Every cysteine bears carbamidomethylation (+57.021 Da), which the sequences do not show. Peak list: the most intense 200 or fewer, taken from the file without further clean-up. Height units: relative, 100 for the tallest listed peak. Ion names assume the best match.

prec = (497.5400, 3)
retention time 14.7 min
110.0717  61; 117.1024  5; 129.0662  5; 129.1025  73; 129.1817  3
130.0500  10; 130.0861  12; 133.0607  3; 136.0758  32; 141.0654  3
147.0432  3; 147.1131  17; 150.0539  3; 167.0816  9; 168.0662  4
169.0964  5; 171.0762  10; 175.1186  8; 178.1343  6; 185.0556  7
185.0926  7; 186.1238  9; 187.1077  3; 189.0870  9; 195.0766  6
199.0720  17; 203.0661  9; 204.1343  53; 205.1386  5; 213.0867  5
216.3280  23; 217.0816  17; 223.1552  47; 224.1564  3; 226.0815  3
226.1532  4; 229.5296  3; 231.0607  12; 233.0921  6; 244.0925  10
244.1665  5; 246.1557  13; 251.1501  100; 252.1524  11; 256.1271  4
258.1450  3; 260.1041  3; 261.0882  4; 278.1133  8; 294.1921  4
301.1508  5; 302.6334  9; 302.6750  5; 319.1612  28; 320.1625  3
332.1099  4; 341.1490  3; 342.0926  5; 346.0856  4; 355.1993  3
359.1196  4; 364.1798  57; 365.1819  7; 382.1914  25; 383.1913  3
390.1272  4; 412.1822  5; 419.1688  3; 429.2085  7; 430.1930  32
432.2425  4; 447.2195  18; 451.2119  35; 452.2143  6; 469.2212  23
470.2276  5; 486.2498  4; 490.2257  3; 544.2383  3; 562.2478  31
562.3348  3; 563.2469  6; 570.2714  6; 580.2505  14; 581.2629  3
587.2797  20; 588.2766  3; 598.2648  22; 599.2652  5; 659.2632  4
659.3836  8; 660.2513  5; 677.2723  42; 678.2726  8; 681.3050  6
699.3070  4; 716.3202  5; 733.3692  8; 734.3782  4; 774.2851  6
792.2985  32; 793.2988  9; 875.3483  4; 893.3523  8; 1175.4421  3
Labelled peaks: 147.1131 is y1+, 204.1343 is y2+, 319.1612 is y3+, 447.2195 is y4+, 562.2478 is y5+, 677.2723 is y6+, 792.2985 is y7+, 893.3523 is y8+, 251.1501 is b2+, 382.1914 is b3+, 469.2212 is b4+, 598.2648 is b5+, 699.3070 is b6+, 129.1025 is y1-H2O+, 130.0861 is y1-NH3+, 186.1238 is y2-H2O+, 187.1077 is y2-NH3+, 301.1508 is y3-H2O+, 429.2085 is y4-H2O+, 430.1930 is y4-NH3+, 544.2383 is y5-H2O+, 659.2632 is y6-H2O+, 660.2513 is y6-NH3+, 774.2851 is y7-H2O+, 875.3483 is y8-H2O+, 364.1798 is b3-H2O+, 451.2119 is b4-H2O+, 580.2505 is b5-H2O+, 681.3050 is b6-H2O+, 341.1490 is b6-H2O++, 223.1552 is a2+, 570.2714 is a5+, 189.0870 is int. SE-CO, 199.0720 is int. SE-H2O, 203.0661 is int. DD-CO, 217.0816 is int. SE, 231.0607 is int. DD, 244.0925 is int. DQ, 332.1099 is int. TDD, 346.0856 is int. DDD, 359.1196 is int. DDQ, 110.0717 is immonium H, 205.1386 is y2+ isotope, 224.1564 is a2+ isotope, 252.1524 is b2+ isotope, 320.1625 is y3+ isotope, 365.1819 is b3-H2O+ isotope, 383.1913 is b3+ isotope, 452.2143 is b4-H2O+ isotope, 470.2276 is b4+ isotope, 563.2469 is y5+ isotope, 599.2652 is b5+ isotope, 678.2726 is y6+ isotope, 793.2988 is y7+ isotope
Likeliest peptide: HLMSETDDDQDGK
ID confidence: 0.99
Chemical formula: C58H91N17O27S
Calculated mass: 1489.5991 Da
Error: -0.6 ppm
Backbone bonds with an ion: 11 of 12
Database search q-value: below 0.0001
Protein match: Reticulocalbin-3 (EmuJ_000245300, A0A087W263)
Protein positions: 245-257
Precursor neutral mass: 1489.598 Da

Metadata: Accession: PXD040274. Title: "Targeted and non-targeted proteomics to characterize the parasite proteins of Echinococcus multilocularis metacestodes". The biological source of the sample is Echinococcus multilocularis. The protease used was trypsin. Fragmentation = HCD.